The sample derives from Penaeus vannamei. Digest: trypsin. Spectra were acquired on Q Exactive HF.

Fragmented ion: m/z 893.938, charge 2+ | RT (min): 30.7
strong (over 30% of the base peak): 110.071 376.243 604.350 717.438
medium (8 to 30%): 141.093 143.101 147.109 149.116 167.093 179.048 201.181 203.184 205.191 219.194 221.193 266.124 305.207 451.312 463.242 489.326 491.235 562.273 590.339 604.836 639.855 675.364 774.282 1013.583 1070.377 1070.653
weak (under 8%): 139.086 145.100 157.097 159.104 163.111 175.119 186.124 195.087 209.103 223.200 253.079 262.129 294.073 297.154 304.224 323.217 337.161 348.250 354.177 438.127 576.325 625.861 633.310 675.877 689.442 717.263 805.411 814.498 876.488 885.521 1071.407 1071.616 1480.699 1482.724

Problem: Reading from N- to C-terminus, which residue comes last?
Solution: Cysteine [C].

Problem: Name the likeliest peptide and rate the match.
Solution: [+304.2054]-AIDIPAQGHAASGDC[+57.0215] (prob. 99%)

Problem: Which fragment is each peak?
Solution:
y1 179.048
y2 294.073
y4 438.127
y7 717.263
y8 774.282
b1 376.243
b2 489.326
b3 604.350
b4 717.438
b5 814.498
b6 885.521
b7 1013.583
b10^2+ 639.855
b11^2+ 675.364
a1 348.250
a4 689.442
GH-CO internal 167.093
GH internal 195.087
HA internal 209.103
GHA internal 266.124
PAQ internal 297.154
GHAA internal 337.161
PAQG internal 354.177
PAQGH internal 491.235
H immonium 110.071
whole tag 305.207

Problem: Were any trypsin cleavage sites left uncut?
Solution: Count: 0.

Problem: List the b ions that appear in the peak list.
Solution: b1, b2, b3, b4, b5, b6, b7, b10 and b11.

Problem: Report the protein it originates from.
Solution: Trypsin (C7M84_012957, A0A3R7M720), residues 144 to 158 (not unique: other genes encoding it, 11).

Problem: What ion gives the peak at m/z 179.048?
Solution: The peak at m/z 179.048 comes from y1, that is, the last residue (C), charge 1+.